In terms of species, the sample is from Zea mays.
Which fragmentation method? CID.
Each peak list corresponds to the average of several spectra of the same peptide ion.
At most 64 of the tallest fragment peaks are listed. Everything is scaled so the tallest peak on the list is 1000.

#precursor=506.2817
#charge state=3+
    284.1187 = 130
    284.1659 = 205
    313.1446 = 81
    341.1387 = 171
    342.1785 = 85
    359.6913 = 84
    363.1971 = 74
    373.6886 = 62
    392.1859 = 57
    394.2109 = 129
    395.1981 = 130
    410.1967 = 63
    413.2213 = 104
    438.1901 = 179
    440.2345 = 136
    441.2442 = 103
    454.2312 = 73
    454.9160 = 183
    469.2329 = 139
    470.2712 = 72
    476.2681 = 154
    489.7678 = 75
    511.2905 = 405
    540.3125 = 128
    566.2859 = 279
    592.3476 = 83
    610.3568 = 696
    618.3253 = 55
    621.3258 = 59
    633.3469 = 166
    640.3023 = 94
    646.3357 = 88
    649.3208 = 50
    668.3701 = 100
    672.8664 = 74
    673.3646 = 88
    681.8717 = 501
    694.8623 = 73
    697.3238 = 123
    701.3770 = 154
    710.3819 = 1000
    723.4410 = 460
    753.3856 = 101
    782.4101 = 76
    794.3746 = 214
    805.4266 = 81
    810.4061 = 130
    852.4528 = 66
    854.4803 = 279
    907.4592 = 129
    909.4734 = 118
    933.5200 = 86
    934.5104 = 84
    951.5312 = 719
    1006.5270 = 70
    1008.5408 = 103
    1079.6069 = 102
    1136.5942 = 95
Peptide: PGPGEKPMIVVQHK
Match probability: 99%
Mods: none; Theoretical neutral mass: 1515.8232 Da
Assignments:
ion	m/z
internal-PGE	284.1187
y(2)	284.1659
internal-GPGE	341.1387
internal-PMI	342.1785
y(3)-18	394.2109
y(3)-17	395.1981
a(5)	410.1967
b(5)	438.1901
internal-PMIV	441.2442
b(9)(2+)	454.2312
y(12)(3+)	454.9160
internal-KPMI	470.2712
y(8)(2+)	476.2681
y(4)	511.2905
y(9)(2+)	540.3125
b(6)	566.2859
y(5)	610.3568
y(11)(2+)	633.3469
internal-PGEKPM	640.3023
internal-PMIVVQ	668.3701
y(12)-18(2+)	672.8664
y(12)-17(2+)	673.3646
y(12)(2+)	681.8717
y(13)-18(2+)	701.3770
y(13)(2+)	710.3819
y(6)	723.4410
b(8)	794.3746
y(7)	854.4803
b(9)	907.4592
y(8)-17	934.5104
y(8)	951.5312
b(10)	1006.5270